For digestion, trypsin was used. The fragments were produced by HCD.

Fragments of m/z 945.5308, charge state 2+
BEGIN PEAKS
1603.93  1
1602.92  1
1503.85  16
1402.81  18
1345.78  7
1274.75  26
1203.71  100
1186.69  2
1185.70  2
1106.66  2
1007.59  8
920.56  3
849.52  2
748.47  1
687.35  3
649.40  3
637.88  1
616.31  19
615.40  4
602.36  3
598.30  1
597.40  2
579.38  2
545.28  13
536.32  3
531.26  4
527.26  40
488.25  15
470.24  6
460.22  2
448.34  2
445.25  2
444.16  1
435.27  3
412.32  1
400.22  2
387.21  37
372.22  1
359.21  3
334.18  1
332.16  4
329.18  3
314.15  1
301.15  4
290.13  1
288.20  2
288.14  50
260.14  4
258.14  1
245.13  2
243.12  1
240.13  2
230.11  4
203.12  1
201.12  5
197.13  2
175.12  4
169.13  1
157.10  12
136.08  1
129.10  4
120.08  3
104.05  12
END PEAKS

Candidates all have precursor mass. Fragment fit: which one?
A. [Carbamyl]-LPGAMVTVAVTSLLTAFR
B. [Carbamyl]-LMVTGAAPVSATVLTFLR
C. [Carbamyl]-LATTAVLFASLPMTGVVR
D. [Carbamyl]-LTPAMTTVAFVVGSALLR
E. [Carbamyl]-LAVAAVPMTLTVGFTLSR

Choice B ([Carbamyl]-LMVTGAAPVSATVLTFLR).

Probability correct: 99%
Annotation:
| m/z | ion |
|---|---|
| 104.05 | imm(M) |
| 120.08 | imm(F) |
| 129.10 | a(1) |
| 157.10 | b(1) |
| 169.13 | PV-CO internal |
| 175.12 | y(1) |
| 197.13 | PV internal |
| 201.12 | VT internal |
| 230.11 | TGA internal |
| 240.13 | AAP internal |
| 258.14 | VTG internal |
| 260.14 | a(2) |
| 288.14 | b(2) |
| 288.20 | y(2) |
| 301.15 | TGAA internal |
| 314.15 | MVT-H2O internal |
| 329.18 | VTGA internal |
| 332.16 | MVT internal |
| 359.21 | a(3) |
| 387.21 | b(3) |
| 435.27 | y(3) |
| 470.24 | b(4)-H2O |
| 488.25 | b(4) |
| 527.26 | b(5)-H2O |
| 536.32 | y(4) |
| 545.28 | b(5) |
| 598.30 | b(6)-H2O |
| 602.36 | y(11)^2+ |
| 616.31 | b(6) |
| 637.88 | y(12)^2+ |
| 649.40 | y(5) |
| 687.35 | b(7) |
| 748.47 | y(6) |
| 849.52 | y(7) |
| 920.56 | y(8) |
| 1007.59 | y(9) |
| 1106.66 | y(10) |
| 1185.70 | y(11)-H2O |
| 1186.69 | y(11)-NH3 |
| 1203.71 | y(11) |
| 1274.75 | y(12) |
| 1345.78 | y(13) |
| 1402.81 | y(14) |
| 1503.85 | y(15) |
| 1602.92 | y(16) |
| 1603.93 | y(16) M+1 |